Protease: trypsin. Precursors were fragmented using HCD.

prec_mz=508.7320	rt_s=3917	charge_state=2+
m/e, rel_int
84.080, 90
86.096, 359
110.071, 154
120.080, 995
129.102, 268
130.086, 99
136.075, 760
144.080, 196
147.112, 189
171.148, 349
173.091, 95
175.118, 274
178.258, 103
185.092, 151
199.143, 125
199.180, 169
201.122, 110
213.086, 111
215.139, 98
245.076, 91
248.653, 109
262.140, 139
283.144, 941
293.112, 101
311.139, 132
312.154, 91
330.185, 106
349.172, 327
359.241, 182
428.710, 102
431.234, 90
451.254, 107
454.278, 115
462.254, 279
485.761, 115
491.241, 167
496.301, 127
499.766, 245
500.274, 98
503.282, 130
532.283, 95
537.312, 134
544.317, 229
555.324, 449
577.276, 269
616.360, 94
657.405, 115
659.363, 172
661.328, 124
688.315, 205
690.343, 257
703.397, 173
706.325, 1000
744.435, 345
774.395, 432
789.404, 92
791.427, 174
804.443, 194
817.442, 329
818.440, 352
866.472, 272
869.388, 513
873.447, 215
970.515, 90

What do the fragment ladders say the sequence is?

From precursor m/z 508.7320 and charge 2+, the neutral mass comes to 1015.449 Da.

y series (read from the C-terminus; start 19.018, water plus a proton):
y1 147.112: +128.094 = K
y2 262.140: +115.028 = D
y3 349.172: +87.032 = S
y4 462.254: +113.082 = L/I
y5 577.276: +115.022 = D
y6 706.325: +129.049 = E
y7 869.388: +163.063 = Y
What is left from the last y ion to MH+: 147.07 = F

The match is the peptide FYEDISDK. Its calculated mass is 1015.450 Da. Caveat: nothing in these steps tells L from I.

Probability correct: 99%
Annotated peaks: y1 147.112, y2 262.140, y3 349.172, y4 462.254, y5 577.276, y6 706.325, y7 869.388, b2 311.139, y1-H2O 129.102, y1-NH3 130.086, y6-H2O 688.315, a2 283.144, IS internal 201.122, ED internal 245.076, YE internal 293.112, imm(K-NH3) 84.080, imm(L/I) 86.096, imm(F) 120.080, imm(Y) 136.075